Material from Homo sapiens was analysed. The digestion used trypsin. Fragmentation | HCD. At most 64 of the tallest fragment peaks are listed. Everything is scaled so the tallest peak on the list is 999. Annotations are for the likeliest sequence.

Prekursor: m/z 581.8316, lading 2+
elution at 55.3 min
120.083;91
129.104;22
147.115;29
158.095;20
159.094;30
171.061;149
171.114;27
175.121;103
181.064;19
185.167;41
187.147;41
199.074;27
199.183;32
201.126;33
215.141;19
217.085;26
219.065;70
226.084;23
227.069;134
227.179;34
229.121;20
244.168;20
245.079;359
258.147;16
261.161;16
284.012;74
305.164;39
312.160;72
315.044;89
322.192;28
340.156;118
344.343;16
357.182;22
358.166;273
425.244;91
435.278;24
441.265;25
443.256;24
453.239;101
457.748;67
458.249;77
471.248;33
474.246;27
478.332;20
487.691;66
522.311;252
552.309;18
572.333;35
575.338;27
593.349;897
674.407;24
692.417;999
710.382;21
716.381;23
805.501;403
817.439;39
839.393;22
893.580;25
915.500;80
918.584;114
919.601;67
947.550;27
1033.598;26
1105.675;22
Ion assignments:
175.121,y1+ +R
322.192,y2+ +F
435.278,y3+ +L
522.311,y4+ +S
593.349,y5+ +A
692.417,y6+ +V
805.501,y7+ +L
918.584,y8+ +L
245.079,b2+ +Q[Deamidated]D
358.166,b3+ +L
471.248,b4+ +L
158.095,y1-NH3+
305.164,y2-NH3+
575.338,y5-H2O+
674.407,y6-H2O+
227.069,b2-H2O+
340.156,b3-H2O+
453.239,b4-H2O+
552.309,b5-H2O+
710.382,b7-H2O+
217.085,a2+
443.256,a4+
171.114,int. VA
199.183,int. LL-CO
201.126,int. SL
227.179,int. LL
229.121,int. DL
258.147,int. VAS
261.161,int. LF
120.083,Imm-F
Shortlist: {"Q[Deamidated]DLLVASLFR": "99%"}
Precursor mass error: +8.0 ppm | Intensity explained: 74% | Organism: Homo sapiens | Residues the ladder does not order: Q1-D2